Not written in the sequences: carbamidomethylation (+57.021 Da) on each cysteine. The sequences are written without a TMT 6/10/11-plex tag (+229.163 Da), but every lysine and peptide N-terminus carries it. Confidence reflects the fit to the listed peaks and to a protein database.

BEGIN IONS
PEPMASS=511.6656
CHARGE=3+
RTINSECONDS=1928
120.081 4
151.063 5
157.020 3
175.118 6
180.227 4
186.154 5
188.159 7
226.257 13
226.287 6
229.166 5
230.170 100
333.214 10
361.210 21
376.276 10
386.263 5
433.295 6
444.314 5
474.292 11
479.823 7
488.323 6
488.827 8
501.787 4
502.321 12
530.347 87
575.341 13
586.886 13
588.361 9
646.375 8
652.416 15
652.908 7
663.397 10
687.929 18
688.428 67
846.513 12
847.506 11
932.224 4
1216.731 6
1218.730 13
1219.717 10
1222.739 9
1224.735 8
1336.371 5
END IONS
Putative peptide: MITAKPGK
Reliability: secure, 99%
Mods: only the fixed ones | Chemical formula: C61[13C]12H128N13[15N]3O16S | Theoretical neutral mass: 1531.9729 Da | Cleavages seen: 7 of 7 | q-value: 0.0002 | Species: Homo sapiens | Order not fixed by the main ion series: none
Identified fragments:
tag ion: 230.170
a1: 333.214
b1: 361.210
y1: 376.276
y2: 433.295
y4^2+: 444.314
b2: 474.292
y5^2+: 479.823
b5^2+: 502.321
y3: 530.347
b3: 575.341
y7^2+: 586.886
b4: 646.375

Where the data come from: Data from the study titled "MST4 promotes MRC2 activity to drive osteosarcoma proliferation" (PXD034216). Sample origin: Homo sapiens. Experimental condition: strain: SaOS-2; material: osteosarcoma cells; tmt mix: MST4 overexpression and empty vector control, three replicates each. Proteolytic enzyme: trypsin. Setup: Orbitrap Fusion, HCD.